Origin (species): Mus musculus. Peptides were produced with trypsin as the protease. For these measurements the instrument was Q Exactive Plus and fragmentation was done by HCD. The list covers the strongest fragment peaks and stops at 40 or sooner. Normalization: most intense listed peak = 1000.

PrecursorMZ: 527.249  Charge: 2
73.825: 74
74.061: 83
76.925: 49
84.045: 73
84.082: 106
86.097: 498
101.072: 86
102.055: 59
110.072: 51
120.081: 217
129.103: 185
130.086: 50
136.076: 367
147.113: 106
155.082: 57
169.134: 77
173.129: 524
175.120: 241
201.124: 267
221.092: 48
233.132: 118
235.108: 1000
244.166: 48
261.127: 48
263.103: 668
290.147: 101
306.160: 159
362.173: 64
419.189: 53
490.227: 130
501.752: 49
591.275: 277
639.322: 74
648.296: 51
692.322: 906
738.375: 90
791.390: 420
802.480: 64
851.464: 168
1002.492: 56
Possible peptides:
1. DFVTTAEDR (confidence 0.99)
Molecular formula: C44H68N12O18
Intensity explained: 65%
Backbone bonds with an ion: 7 of 8
Protein: Phospholipase A-2-activating protein (Plaa, P27612)
Protein's organism: Mus musculus
Stretches of unproven order: D1-F2
Fragment annotation:
| m/z | ion |
|---|---|
| 74.06 | imm. T |
| 84.05 | imm. E-H2O |
| 102.06 | imm. E |
| 120.08 | imm. F |
| 173.13 | internal VT-CO |
| 175.12 | y(1) |
| 201.12 | internal VT |
| 235.11 | a(2) |
| 263.10 | b(2) |
| 290.15 | y(2) |
| 362.17 | b(3) |
| 419.19 | y(3) |
| 490.23 | y(4) |
| 591.28 | y(5) |
| 692.32 | y(6) |
| 791.39 | y(7) |